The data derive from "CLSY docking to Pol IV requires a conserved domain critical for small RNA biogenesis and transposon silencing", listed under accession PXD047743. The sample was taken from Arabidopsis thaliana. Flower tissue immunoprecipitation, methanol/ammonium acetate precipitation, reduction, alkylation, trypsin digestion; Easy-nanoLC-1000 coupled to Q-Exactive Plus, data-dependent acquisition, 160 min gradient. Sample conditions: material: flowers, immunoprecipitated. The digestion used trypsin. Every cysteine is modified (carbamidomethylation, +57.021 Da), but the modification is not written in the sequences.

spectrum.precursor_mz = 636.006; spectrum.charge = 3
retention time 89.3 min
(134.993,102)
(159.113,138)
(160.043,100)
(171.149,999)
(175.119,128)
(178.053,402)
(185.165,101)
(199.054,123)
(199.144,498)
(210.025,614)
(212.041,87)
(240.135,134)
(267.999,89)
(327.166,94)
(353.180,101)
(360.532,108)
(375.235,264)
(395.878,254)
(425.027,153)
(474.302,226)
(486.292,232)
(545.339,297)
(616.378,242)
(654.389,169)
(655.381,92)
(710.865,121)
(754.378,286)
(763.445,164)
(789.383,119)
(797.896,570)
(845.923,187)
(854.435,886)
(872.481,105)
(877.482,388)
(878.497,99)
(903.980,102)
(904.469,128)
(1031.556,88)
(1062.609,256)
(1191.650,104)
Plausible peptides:
#1 VVLSSNDEGKNFAAVSLR	almost certain
PTMs: none
Formula: C82H136N24O28
Calculated monoisotopic mass: 1904.9956 Da
Bond coverage: 14 of 17
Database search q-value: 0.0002
What each peak is:
171.149,a2
854.435,y16^2
797.896,y15^2
199.144,b2
877.482,y8
545.339,y5
754.378,y14^2
375.235,y3
1062.609,y10
616.378,y6
486.292,b5
474.302,y4
845.923,y16-NH3^2
763.445,y7
175.119,y1
710.865,y13^2
789.383,y15-NH3^2
1191.650,y11
903.980,y17^2